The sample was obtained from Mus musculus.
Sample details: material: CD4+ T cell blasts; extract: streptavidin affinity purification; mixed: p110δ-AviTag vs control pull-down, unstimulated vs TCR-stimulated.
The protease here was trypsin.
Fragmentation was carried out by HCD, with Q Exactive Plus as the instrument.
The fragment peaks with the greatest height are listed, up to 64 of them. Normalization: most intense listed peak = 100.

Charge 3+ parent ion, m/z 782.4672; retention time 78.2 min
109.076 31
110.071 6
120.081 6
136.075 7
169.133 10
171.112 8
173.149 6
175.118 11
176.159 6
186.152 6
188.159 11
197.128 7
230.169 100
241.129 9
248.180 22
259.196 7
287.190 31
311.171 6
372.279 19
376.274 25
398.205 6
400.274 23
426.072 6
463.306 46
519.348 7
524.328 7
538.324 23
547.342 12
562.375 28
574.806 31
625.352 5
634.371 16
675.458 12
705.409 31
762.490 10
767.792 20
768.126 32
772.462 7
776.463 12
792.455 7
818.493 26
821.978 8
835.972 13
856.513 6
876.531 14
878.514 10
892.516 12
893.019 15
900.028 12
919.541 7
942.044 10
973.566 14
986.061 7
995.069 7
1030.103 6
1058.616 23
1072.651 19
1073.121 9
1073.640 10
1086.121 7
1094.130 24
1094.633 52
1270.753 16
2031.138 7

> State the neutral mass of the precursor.
The calculation (m/z − 1.00728) × 3 returns 2344.380 Da.

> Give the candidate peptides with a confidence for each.
[TMT6plex]-GLFSAITRPTPVNSLVSK[TMT6plex] 99%

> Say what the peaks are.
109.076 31 none
110.071 6 none
120.081 6 F immonium
136.075 7 none
169.133 10 PV-CO internal
171.112 8 none
173.149 6 none
175.118 11 none
176.159 6 none
186.152 6 none
188.159 11 none
197.128 7 PV internal
230.169 100 tag ion
241.129 9 none
248.180 22 none
259.196 7 a_1
287.190 31 b_1
311.171 6 PVN internal
372.279 19 a_2
376.274 25 y_1
398.205 6 PVNS internal
400.274 23 b_2
426.072 6 none
463.306 46 y_2
519.348 7 a_3
524.328 7 none
538.324 23 b_8++
547.342 12 b_3
562.375 28 y_3
574.806 31 none
625.352 5 none
634.371 16 b_4
675.458 12 y_4
705.409 31 b_5
762.490 10 y_5
767.792 20 none
768.126 32 none
772.462 7 none
776.463 12 parent-H2O+++
792.455 7 b_13++
818.493 26 b_6
821.978 8 none
835.972 13 b_14++
856.513 6 y_14++
876.531 14 y_6
878.514 10 none
892.516 12 b_15++
893.019 15 b_15++ isotope
900.028 12 y_15++
919.541 7 b_7
942.044 10 b_16++
973.566 14 y_16++
986.061 7 none
995.069 7 none
1030.103 6 y_17++
1058.616 23 b_8-NH3
1072.651 19 y_8
1073.121 9 none
1073.640 10 none
1086.121 7 none
1094.130 24 none
1094.633 52 none
1270.753 16 y_10
2031.138 7 none

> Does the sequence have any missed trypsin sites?
Missed sites: 0.

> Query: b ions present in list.
b1, b2, b3, b4, b5, b6, b7, b8, b13, b14, b15 and b16.